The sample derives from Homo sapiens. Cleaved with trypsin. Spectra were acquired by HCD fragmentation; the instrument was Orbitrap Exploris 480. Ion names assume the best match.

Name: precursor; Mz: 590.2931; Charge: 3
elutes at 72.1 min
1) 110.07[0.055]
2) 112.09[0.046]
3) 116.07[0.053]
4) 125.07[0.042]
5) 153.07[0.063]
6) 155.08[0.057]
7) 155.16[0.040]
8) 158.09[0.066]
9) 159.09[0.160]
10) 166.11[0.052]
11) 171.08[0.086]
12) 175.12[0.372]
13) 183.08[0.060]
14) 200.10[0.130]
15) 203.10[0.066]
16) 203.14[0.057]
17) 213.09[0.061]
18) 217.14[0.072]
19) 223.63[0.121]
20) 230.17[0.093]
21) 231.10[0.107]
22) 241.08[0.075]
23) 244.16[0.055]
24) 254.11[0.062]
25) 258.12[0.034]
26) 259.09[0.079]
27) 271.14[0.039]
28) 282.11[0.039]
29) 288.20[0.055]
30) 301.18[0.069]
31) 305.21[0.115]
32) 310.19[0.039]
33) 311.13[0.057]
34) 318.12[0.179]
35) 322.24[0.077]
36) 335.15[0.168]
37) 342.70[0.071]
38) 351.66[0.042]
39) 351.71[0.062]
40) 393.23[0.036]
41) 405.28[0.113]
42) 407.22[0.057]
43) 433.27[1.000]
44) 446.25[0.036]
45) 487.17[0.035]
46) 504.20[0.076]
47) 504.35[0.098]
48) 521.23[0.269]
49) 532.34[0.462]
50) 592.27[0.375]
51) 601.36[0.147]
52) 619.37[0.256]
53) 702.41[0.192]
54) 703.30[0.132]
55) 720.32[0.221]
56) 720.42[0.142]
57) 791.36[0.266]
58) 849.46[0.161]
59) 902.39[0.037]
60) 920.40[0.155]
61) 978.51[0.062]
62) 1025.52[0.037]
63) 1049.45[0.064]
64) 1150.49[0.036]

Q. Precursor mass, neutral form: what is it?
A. It is 1767.857 Da, since (m/z − 1.00728) × 3 gives that value.

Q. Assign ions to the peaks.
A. y1 175.12; y2 335.15; y3 521.23; y4 592.27; y5 720.32; y6 791.36; y7 920.40; y8 1049.45; y9 1150.49; b1 433.27; b2 532.34; b3 619.37; b4 720.42; b5 849.46; b6 978.51; y1-NH3 158.09; y2-NH3 318.12; y3-NH3 504.20; y5-NH3 703.30; y7-H2O 902.39; b3-H2O 601.36; b4-H2O 702.41; a1 405.28; a2 504.35; int. AQ 200.10; int. TE-CO 203.10; int. TE-H2O 213.09; int. TE 231.10; int. EE-H2O 241.08; int. AW 258.12; int. EE 259.09; int. AQA 271.14; immonium R-NH3 112.09; immonium W 159.09; tag ion 305.21

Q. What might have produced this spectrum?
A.
  (+304.21)-QVSTEEAQAWC(+57.02)R (0.99)

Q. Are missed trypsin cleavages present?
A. Zero.

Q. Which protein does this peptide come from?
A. Ras-related protein Rab-9A (RAB9A, P51151), residues 132 to 143.

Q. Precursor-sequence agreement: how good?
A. The deviation from the calculated m/z of 590.2918 is +2.3 ppm.

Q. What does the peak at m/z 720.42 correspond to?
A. At m/z 720.42: b4, corresponding to the first 4 residues (QVST), charge 1+.